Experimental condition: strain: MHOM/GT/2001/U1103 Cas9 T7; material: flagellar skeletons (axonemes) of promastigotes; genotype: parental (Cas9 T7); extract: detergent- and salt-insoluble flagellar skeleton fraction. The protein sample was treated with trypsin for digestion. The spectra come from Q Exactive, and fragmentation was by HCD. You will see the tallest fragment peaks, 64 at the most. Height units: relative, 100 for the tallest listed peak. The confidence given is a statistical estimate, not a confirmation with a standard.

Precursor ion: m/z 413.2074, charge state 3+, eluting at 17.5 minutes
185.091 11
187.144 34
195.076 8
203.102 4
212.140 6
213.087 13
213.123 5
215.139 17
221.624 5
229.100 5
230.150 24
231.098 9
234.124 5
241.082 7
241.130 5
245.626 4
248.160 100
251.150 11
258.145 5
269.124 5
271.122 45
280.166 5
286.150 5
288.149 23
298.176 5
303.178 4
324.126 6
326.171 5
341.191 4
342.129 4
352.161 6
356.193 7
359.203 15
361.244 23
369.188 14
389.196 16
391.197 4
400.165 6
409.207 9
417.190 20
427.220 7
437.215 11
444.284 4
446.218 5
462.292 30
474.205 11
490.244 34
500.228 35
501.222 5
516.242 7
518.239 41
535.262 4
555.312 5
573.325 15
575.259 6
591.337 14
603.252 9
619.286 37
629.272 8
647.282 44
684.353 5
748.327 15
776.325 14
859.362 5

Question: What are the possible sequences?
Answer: MRETEETITK [firm, 99%]

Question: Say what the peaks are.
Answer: 248.160 y(2); 361.244 y(3); 462.292 y(4); 591.337 y(5); 288.149 b(2); 417.190 b(3); 518.239 b(4); 647.282 b(5); 776.325 b(6); 230.150 y(2)-H2O; 444.284 y(4)-H2O; 573.325 y(5)-H2O; 271.122 b(2)-NH3; 400.165 b(3)-NH3; 500.228 b(4)-H2O; 629.272 b(5)-H2O; 859.362 b(7)-H2O; 389.196 a(3); 490.244 a(4); 619.286 a(5); 748.327 a(6); 187.144 internal TI-CO; 203.102 internal ET-CO; 213.087 internal ET-H2O; 215.139 internal TI; 231.098 internal ET; 286.150 internal RE; 516.242 internal RETE

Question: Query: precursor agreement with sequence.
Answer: The error is -1.3 ppm relative to the theoretical m/z of 413.2079.

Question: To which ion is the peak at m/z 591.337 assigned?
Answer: At m/z 591.337 the ion is y(5), which denotes the last 5 residues (ETITK), charge 1+.

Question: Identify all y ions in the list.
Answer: y2, y3, y4 and y5.